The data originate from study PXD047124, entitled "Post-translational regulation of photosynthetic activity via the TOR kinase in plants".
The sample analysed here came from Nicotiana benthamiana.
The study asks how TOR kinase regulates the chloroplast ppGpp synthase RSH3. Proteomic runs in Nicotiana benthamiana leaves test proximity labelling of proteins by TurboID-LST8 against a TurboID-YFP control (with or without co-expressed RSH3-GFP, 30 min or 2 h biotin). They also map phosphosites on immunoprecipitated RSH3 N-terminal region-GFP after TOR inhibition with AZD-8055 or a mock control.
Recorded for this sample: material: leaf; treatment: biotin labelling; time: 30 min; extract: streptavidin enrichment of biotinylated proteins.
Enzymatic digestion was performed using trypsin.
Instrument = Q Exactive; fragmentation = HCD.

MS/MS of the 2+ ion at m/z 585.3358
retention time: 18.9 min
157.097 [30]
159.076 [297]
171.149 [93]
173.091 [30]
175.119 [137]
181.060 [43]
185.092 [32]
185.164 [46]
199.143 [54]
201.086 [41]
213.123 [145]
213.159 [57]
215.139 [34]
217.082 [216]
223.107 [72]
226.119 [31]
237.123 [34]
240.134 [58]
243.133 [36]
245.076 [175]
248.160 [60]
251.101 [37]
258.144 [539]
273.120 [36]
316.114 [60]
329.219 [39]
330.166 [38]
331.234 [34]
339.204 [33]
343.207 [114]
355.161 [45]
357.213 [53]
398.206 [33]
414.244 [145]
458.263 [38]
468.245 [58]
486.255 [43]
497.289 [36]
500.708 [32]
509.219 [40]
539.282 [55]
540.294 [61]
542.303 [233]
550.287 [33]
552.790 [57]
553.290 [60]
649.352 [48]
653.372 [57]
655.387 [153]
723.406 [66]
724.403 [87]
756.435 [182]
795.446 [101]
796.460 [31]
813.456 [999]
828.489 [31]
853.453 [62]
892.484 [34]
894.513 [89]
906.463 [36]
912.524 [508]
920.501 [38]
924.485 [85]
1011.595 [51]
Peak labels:
mz,ion
175.12,y1
343.21,y3
414.24,y4
542.30,y5
655.39,y6
813.46,y8
912.52,y9
1011.60,y10
159.08,b2
258.14,b3
357.21,b4
795.45,y8-18
894.51,y9-18
240.13,b3-18
339.20,b4-18
329.22,a4
157.10,internal-VG
171.15,internal-VV-28
199.14,internal-VV
215.14,internal-TI
Peptide call: SAVVGTIQAPAR
Probability correct: 0.99
Elemental formula: C50H88N16O16
Calculated mass: 1168.6564 Da
Intensity explained: 59%
Bond coverage: 8 of 11
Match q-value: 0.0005
Termini: one end was not made by the enzyme
Stretches of unproven order: S1-A2, G5-T6, P10-A11